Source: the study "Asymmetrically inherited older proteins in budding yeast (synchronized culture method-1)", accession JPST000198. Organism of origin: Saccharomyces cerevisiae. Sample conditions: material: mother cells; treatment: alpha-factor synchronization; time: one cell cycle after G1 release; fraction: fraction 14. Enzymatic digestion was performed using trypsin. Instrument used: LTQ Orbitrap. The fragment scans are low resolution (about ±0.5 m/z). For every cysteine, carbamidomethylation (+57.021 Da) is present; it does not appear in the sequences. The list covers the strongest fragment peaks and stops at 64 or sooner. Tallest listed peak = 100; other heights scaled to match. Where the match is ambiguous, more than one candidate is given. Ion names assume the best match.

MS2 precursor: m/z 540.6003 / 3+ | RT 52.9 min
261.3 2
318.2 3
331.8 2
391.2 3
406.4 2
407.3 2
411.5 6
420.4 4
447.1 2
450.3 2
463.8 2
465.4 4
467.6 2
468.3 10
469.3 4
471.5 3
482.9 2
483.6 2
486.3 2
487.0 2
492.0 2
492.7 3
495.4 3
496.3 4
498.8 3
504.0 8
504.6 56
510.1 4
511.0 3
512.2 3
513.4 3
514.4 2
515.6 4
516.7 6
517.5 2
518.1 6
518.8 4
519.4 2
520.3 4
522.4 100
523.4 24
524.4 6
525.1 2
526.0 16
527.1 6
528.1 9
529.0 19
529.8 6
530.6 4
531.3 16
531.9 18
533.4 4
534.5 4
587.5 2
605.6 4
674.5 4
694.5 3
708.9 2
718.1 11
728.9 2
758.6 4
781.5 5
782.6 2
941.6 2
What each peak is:
694.5: y6
781.5: y7
391.2: y7(2+)
941.6: y8
471.5: y8(2+)
718.1: y12(2+)
420.4: b7(2+)
463.8: b8(2+)
782.6: y7 isotope
Rank 1: NAEHQVCSGILYTK
Conf.: fairly confident, 90%
Competing matches: -
Modified residues: only the fixed ones
Elemental formula: C69H110N20O23S
Calculated monoisotopic mass: 1618.7773 Da
Matched intensity: 8%
Bond coverage: 4 of 13
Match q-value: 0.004
Source protein: Pleckstrin homology domain protein OPY1 (OPY1, P38271)
Protein positions: 212-225
Taxon: Saccharomyces cerevisiae
Precursor neutral mass: 1618.779 Da
Residues the ladder does not order: N1-A2, E3-V6, G9-K14